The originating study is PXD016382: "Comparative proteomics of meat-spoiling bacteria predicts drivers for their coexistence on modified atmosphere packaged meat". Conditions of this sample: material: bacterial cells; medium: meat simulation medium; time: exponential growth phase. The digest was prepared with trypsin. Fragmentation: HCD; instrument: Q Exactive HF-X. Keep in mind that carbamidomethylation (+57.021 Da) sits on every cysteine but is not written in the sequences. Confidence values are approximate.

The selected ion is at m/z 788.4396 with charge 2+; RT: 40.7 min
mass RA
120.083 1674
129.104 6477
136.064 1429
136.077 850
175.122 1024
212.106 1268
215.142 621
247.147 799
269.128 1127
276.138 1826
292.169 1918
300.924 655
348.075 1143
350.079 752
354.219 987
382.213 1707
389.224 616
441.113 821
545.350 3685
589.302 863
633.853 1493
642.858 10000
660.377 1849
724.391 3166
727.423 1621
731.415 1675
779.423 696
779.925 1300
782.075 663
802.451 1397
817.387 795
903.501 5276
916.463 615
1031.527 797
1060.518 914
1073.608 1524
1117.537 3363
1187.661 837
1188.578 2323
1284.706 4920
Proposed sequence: KYPNGITAAN[Deamidated]GLTVR
How sure: confident
Mods: deamidation on N10
Chemical formula: C69H114N20O22
Theoretical neutral mass: 1574.8417 Da
Matched intensity: 62%
Bond coverage: 10 of 14
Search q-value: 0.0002
Neutral mass: 1574.865 Da
Fragment ions: 642.858 = y13^2, 903.501 = y9, 1284.706 = y13, 545.350 = y5, 724.391 = y14^2, 292.169 = b2, 660.377 = y6, 382.213 = int(PNGI), 731.415 = y7, 1073.608 = y11, 633.853 = y13-18^2, 802.451 = y8, 779.925 = precursor-17^2, 212.106 = int(PN), 269.128 = int(PNG), 175.122 = y1, 136.077 = imm Y, 1187.661 = y12, 1031.527 = b10, 215.142 = int(IT), 389.224 = b3